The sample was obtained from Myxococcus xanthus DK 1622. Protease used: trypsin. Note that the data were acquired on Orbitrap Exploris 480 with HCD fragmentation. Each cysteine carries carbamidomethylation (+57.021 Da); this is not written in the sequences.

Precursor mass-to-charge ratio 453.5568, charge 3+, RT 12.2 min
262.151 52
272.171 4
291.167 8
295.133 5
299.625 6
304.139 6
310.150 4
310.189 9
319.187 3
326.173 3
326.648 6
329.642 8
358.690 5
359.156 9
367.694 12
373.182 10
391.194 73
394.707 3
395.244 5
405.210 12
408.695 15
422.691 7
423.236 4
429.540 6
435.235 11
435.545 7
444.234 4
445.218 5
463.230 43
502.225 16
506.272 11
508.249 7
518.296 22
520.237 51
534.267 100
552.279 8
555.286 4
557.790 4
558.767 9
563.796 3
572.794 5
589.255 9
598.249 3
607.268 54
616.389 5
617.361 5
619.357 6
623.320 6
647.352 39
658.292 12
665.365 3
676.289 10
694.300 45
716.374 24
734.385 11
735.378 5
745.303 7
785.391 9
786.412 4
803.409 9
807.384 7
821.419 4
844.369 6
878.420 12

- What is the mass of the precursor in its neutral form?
  The expression (m/z − 1.00728) × 3 evaluates to 1357.649 Da.

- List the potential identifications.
  ELTHALSSEESR
Conf.: 99%

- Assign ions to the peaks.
  - y2, 262.151
- y5-H2O^2+, 295.133
- y5^2+, 304.139
- internal THA, 310.150
- b3-H2O, 326.173
- b7-H2O^2+, 367.694
- y3-H2O, 373.182
- y3, 391.194
- internal LTHA, 423.236
- b4-H2O, 463.230
- y4-H2O, 502.225
- y9^2+, 508.249
- y4, 520.237
- b5-H2O, 534.267
- b5, 552.279
- y10^2+, 558.767
- y5-H2O, 589.255
- y5, 607.268
- b6-H2O, 647.352
- b6, 665.365
- y6-H2O, 676.289
- y6, 694.300
- b7-H2O, 734.385
- y7, 807.384
- b8-H2O, 821.419
- y8, 878.420

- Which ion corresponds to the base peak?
  m/z 534.267 corresponds to b5-H2O, i.e. the first 5 residues (ELTHA), charge 1+ after loss of water.

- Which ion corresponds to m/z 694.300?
  m/z 694.300 represents y6, namely the last 6 residues (SSEESR), charge 1+.

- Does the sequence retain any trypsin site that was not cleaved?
  No missed sites.

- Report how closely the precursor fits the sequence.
  The error is +0.9 ppm relative to the theoretical m/z of 453.5564.